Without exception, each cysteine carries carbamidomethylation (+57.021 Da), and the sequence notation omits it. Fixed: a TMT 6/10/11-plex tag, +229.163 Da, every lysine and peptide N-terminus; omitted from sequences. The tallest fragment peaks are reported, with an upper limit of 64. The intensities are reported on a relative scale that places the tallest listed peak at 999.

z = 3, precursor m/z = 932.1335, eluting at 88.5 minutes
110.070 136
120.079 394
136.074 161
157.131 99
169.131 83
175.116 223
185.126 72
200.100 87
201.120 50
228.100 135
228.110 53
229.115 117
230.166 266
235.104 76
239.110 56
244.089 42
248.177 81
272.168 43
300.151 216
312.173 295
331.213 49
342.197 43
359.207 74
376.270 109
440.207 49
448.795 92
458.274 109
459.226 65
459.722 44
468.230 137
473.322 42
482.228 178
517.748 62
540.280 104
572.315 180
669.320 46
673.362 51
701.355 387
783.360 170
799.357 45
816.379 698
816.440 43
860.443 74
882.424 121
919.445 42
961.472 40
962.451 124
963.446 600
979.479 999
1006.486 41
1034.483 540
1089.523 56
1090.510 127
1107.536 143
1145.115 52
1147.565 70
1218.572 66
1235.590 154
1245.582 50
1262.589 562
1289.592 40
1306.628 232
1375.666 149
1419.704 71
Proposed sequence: EVNEN(+0.98)FAIDLIAQQPVNEVEHR, probability 0.99
Chemical formula: C119[13C]4H193N32[15N]O41; Error: -12.5 ppm; Explained intensity: 83%; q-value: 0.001; Protein match: NADH dehydrogenase [ubiquinone] iron-sulfur protein 6, mitochondrial (Ndufs6, P52503); Protein positions: 54-75; Protein's organism: Mus musculus
Matched peaks: 110.070 is Imm-H, 120.079 is Imm-F, 157.131 is int. AI-28, 175.116 is y1, 185.126 is int. AI, 200.100 is int. AQ, 201.120 is int. ID-28, 229.115 is int. ID, 230.166 is cleaved tag, 244.089 is int. NE, 300.151 is int. AID, 312.173 is y2, 331.213 is a1, 342.197 is int. IDL, 359.207 is b1, 440.207 is int. PVNE, 458.274 is b2, 540.280 is y4, 572.315 is b3, 669.320 is y5, 673.362 is a4, 701.355 is b4, 783.360 is y6, 799.357 is b5-17, 816.379 is b5, 882.424 is y7, 961.472 is y8-18, 962.451 is y8-17, 963.446 is b6, 979.479 is y8, 1006.486 is a7, 1034.483 is b7, 1089.523 is y9-18, 1090.510 is y9-17, 1107.536 is y9, 1147.565 is b8, 1218.572 is y10-17, 1235.590 is y10, 1262.589 is b9, 1289.592 is y11-17, 1306.628 is y11, 1375.666 is b10, 1419.704 is y12

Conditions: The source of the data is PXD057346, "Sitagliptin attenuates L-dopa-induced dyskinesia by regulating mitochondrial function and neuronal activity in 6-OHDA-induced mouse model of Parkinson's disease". The biological source of the sample is Mus musculus. Digestion protease: trypsin. The peptide ions were fragmented by HCD; the mass spectrometer was Orbitrap Exploris 240.